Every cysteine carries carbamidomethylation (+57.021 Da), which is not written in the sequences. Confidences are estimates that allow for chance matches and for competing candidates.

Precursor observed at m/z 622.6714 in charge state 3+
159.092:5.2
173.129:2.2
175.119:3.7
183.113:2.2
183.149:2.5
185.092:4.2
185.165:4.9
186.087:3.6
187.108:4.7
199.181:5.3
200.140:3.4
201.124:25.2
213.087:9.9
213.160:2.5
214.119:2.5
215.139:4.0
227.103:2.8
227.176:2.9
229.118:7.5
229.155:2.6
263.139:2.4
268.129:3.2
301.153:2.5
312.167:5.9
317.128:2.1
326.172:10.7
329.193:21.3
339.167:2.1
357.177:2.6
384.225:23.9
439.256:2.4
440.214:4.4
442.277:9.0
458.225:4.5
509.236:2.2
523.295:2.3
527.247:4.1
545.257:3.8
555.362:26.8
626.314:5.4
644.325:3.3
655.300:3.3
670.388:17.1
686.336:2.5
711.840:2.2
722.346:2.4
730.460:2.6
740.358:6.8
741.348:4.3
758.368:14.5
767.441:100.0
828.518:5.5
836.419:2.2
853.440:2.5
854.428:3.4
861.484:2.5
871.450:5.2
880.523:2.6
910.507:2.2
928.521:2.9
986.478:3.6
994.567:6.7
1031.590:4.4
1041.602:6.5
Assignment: DLPSTATSVNIPDLLPGR (99%)
Modified residues: none
Formula: C81H136N22O28
Mass error: +1.6 ppm
Source protein: Fibronectin (FN1, P02751)
Neutral mass: 1864.992 Da
Cleavage: one end was not made by the enzyme
Residues the ladder does not order: D1-L2, S4-T7, S8-V9, P16-G17
Explained peaks:
- 175.119: y1 +R
- 329.193: y3 +PG
- 442.277: y4 +L
- 555.362: y5 +L
- 670.388: y6 +D
- 767.441: y7 +P
- 384.225: y7²⁺
- 880.523: y8 +I
- 994.567: y9 +N
- 229.118: b2 +DL
- 326.172: b3 +P
- 686.336: b7
- 986.478: b10 +SVN
- 312.167: y3-NH3
- 854.428: b9-H2O
- 201.124: a2
- 185.092: PS internal
- 187.108: SV internal
- 199.181: LL-CO internal
- 213.087: PD internal
- 214.119: VN internal
- 227.176: LL internal
- 301.153: SVN internal
- 357.177: PSTA internal
- 439.256: IPDL internal
- 440.214: NIPD internal
- 458.225: PSTAT internal
- 545.257: PSTATS internal

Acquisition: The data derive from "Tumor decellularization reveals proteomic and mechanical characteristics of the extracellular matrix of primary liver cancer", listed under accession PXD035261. The sample material stems from Homo sapiens. For digestion, trypsin was used. Instrument used: Orbitrap Fusion Lumos. Fragmentation used: HCD.